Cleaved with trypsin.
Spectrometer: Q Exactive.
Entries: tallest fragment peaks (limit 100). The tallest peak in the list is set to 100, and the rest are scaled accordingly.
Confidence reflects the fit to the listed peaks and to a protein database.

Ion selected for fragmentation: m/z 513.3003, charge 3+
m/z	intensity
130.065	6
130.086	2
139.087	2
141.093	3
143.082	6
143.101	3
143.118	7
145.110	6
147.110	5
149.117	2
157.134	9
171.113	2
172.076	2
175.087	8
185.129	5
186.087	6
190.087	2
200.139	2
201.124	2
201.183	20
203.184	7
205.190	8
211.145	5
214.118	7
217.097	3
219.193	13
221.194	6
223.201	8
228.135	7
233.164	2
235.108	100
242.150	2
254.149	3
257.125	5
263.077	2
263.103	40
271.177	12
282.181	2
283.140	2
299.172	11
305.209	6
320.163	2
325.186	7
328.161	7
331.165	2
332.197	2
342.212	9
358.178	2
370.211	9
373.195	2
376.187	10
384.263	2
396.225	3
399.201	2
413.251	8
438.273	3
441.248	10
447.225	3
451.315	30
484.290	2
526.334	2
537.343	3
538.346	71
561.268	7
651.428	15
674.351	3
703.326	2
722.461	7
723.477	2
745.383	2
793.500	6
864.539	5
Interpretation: DFLAGGIAAAISK(+304.21), very high, 99%
Precursor neutral mass: 1536.879 Da
Residues whose order the peaks leave open: D1-F2
Fragment annotation:
- 143.082: int(AA)
- 143.118: int(GI-28)
- 157.134: int(LA-28)
- 171.113: int(GI)
- 185.129: int(LA)
- 186.087: int(AGG)
- 201.124: int(IS)
- 214.118: int(AAA)
- 228.135: int(GGI)
- 235.108: a(2)
- 242.150: int(LAG)
- 263.103: b(2)
- 299.172: int(LAGG)
- 305.209: whole tag
- 332.197: int(FLA)
- 358.178: b(3)-18
- 376.187: b(3)
- 447.225: b(4)
- 451.315: y(1)
- 537.343: y(9)-18(2+)
- 538.346: y(2)
- 561.268: b(6)
- 651.428: y(3)
- 674.351: b(7)
- 722.461: y(4)
- 745.383: b(8)
- 793.500: y(5)
- 864.539: y(6)